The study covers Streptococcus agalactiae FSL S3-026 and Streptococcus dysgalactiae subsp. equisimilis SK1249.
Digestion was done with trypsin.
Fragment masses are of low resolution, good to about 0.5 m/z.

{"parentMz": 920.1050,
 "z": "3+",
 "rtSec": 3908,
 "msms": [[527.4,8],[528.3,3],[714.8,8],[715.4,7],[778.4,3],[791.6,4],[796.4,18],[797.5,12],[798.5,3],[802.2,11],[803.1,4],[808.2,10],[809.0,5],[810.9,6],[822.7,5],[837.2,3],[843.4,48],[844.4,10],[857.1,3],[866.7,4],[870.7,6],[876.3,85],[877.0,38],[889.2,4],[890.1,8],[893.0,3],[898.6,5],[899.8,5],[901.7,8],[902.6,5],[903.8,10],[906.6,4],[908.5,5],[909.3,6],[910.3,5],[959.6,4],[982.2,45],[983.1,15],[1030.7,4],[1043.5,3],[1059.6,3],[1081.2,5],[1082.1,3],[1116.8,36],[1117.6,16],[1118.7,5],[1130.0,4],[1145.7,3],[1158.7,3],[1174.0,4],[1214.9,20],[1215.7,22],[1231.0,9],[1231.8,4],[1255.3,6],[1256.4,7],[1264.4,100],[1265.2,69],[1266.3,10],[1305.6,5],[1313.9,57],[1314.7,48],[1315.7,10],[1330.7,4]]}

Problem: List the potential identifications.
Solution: LQELNPGHMTSGYWYANPGDPVVVN (98%)

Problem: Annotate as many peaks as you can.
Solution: 1264.4 is b(23)^2, 1313.9 is b(24)^2, 982.2 is b(17)^2, 1116.8 is b(20)^2, 1214.9 is b(22)^2, 796.4 is y(8), 808.2 is b(14)^2, 527.4 is y(5), 714.8 is b(13)^2, 1030.7 is b(18)^2, 1330.7 is y(12), 778.4 is y(8)-H2O, 528.3 is y(5) M+1

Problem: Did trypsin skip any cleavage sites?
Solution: None.

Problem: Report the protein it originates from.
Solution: LysM domain-containing protein (AX245_08105, A0A0E1EIP0, Streptococcus agalactiae), residues 150 to 174; the same sequence is also encoded elsewhere (other genes: 1).

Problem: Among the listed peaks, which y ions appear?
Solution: y5, y8 and y12.

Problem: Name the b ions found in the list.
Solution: b13, b14, b17, b18, b20, b22, b23 and b24.